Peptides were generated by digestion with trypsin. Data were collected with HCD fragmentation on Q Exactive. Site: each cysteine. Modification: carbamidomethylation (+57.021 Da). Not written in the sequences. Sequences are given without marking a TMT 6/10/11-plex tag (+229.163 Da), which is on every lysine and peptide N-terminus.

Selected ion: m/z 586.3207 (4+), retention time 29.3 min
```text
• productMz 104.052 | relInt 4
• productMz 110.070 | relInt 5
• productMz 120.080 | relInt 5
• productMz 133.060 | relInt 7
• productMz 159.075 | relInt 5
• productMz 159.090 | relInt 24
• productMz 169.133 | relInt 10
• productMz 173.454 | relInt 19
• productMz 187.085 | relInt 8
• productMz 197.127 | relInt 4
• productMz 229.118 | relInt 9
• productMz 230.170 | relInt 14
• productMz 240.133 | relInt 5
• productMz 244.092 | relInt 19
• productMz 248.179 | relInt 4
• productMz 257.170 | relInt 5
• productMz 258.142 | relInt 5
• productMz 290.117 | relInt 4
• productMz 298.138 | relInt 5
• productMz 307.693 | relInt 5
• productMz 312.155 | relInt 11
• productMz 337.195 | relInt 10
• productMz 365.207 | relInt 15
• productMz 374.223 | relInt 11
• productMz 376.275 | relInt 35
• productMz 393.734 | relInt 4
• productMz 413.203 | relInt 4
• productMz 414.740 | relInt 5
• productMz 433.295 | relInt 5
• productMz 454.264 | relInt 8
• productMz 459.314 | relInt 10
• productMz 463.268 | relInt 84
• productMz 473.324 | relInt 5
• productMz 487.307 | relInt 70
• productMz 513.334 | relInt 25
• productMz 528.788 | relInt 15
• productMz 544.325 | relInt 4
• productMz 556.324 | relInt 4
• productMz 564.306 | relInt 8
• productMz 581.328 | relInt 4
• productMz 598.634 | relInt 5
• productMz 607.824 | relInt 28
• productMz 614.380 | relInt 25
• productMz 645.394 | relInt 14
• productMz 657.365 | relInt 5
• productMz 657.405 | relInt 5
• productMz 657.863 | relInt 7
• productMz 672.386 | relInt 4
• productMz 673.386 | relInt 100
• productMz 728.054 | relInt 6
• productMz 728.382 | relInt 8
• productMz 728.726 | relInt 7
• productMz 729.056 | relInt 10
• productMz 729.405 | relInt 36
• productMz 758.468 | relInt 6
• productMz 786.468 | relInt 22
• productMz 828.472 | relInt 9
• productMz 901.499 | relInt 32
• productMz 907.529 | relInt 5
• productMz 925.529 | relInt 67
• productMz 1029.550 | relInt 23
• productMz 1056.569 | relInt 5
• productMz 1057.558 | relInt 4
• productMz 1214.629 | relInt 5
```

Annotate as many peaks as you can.
376.275 (y1 +K), 513.334 (y2 +H), 257.170 (y2²⁺), 614.380 (y3 +T), 307.693 (y3²⁺), 729.405 (y4 +D), 365.207 (y4²⁺), 828.472 (y5 +V), 414.740 (y5²⁺), 925.529 (y6 +P), 463.268 (y6²⁺), 1056.569 (y7 +M), 528.788 (y7²⁺), 564.306 (y8²⁺ +A), 1214.629 (y9 +S), 607.824 (y9²⁺), 374.223 (b2 +GS), 487.307 (b3 +I), 673.386 (b4 +W), 786.468 (b5 +I), 901.499 (b6 +D), 1029.550 (b7 +Q), 454.264 (y6-H2O²⁺), 459.314 (a3), 645.394 (a4), 159.075 (int(SA)), 169.133 (int(PV-CO)), 197.127 (int(PV)), 229.118 (int(ID)), 240.133 (int(VSA-H2O)), 244.092 (int(DQ)), 258.142 (int(VSA)), 290.117 (int(SAM)), 312.155 (int(PVD)), 413.203 (int(PVDT)), 104.052 (imm. M), 110.070 (imm. H), 159.090 (imm. W), 230.170 (intact tag)

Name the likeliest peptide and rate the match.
{"GSIWIDQVSAMPVDTHK": "99%"}

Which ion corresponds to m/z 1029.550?
The m/z 1029.550 peak is b7, meaning the first 7 residues (GSIWIDQ), charge 1+.

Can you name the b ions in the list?
b2, b3, b4, b5, b6 and b7.

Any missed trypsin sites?
Count: 0.